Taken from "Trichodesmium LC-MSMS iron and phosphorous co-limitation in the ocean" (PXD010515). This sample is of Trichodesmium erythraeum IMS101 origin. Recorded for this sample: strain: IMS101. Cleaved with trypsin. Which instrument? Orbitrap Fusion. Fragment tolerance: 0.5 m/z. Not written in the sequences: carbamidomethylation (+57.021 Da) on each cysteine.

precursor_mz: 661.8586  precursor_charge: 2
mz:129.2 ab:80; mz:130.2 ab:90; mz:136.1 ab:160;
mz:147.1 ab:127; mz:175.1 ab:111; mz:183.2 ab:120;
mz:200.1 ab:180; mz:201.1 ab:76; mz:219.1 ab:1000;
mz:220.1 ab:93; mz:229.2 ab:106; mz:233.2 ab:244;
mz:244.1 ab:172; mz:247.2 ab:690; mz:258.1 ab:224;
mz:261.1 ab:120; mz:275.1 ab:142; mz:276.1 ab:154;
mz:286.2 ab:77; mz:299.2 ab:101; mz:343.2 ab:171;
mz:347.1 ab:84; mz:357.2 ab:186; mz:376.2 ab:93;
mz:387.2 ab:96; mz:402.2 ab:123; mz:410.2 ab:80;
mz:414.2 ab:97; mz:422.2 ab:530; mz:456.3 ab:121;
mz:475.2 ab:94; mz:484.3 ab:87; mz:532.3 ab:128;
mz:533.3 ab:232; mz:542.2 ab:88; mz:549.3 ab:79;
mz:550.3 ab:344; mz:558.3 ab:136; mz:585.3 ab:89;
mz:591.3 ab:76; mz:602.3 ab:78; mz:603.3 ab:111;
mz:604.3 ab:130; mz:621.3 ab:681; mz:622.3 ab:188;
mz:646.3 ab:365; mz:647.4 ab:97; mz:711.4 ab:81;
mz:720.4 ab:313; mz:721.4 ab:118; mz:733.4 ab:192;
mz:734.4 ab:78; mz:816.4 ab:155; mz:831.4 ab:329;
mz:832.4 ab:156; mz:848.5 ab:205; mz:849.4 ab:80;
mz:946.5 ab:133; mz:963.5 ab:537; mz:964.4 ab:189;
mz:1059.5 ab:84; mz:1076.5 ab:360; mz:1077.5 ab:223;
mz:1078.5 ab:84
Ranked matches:
1. VFLDQVAQFQK (99%)
Modified residues: none
Molecular formula: C62H95N15O17
Theoretical neutral mass: 1321.7030 Da
Share of listed intensity explained: 63%
Interpreted peaks:
129.2  y1-H2O
147.1  y1
219.1  a2
229.2  b2-H2O
247.2  b2
258.1  y2-NH3
275.1  y2
422.2  y3
475.2  b4
532.3  y4-H2O
533.3  y4-NH3
550.3  y4
585.3  b5-H2O
603.3  b5
604.3  y5-NH3
621.3  y5
622.3  y5 13C
720.4  y6
721.4  y6 13C
831.4  y7-NH3
832.4  y7-NH3 13C
848.5  y7
849.4  y7 13C
946.5  y8-NH3
963.5  y8
964.4  y8 13C
1076.5  y9
1077.5  y9 13C